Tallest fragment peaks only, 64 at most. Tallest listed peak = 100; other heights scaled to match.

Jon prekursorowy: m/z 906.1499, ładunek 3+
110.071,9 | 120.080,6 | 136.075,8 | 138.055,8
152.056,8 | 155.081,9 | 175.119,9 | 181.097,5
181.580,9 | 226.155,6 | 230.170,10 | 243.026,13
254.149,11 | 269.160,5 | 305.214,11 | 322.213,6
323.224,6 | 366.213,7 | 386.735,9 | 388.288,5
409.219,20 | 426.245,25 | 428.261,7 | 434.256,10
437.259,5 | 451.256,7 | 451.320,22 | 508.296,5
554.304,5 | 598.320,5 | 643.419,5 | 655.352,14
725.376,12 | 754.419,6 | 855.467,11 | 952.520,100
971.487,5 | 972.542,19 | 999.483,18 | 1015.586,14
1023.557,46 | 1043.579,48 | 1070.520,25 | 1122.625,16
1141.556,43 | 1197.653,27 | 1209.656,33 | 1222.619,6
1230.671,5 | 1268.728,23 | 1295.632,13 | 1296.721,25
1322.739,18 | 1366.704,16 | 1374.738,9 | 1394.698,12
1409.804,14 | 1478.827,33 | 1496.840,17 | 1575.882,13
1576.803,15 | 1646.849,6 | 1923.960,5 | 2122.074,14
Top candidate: (+304.21)-RLSEEAC(+47.98)PGVLSVAPTVTQPPGR
Conf.: fairly confident
Modifications: a TMTpro tag on the N-terminus and trioxidation on C7 | Formula: C109[13C]7H195N31[15N]2O39S | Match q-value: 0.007 | From protein: A-kinase anchor protein 1, mitochondrial (Akap1, O08715) | Position in protein: 53-75 | Precursor neutral mass: 2715.428 Da | Residues the ladder does not order: R1-C7, P20-G22
Interpreted peaks:
- 175.119: y1 +R
- 426.245: y4 +PPG
- 554.304: y5 +Q
- 655.352: y6 +T
- 754.419: y7 +V
- 855.467: y8 +T
- 952.520: y9 +P
- 1023.557: y10 +A
- 1122.625: y11 +V
- 1209.656: y12 +S
- 1322.739: y13 +L
- 1478.827: y15 +GV
- 1575.882: y16 +P
- 1141.556: b7
- 1295.632: b9 +PG
- 1394.698: b10 +V
- 409.219: y4-NH3
- 643.419: b3-H2O
- 322.213: b3-H2O²⁺
- 386.735: b4-H2O²⁺
- 451.256: b5-H2O²⁺
- 972.542: b6-H2O
- 1576.803: b12-H2O
- 155.081: internal PG
- 254.149: internal PGV
- 305.214: cleaved tag

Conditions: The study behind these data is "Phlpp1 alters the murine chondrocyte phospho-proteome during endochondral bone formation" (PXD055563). The sample was sourced from Mus musculus. Conditions of this sample: material: chondrocytes; extract: phosphopeptide enriched (Fe-NTA); fraction: 08. Protease for the digest: trypsin. Tandem mass spectra were obtained on Orbitrap Fusion Lumos.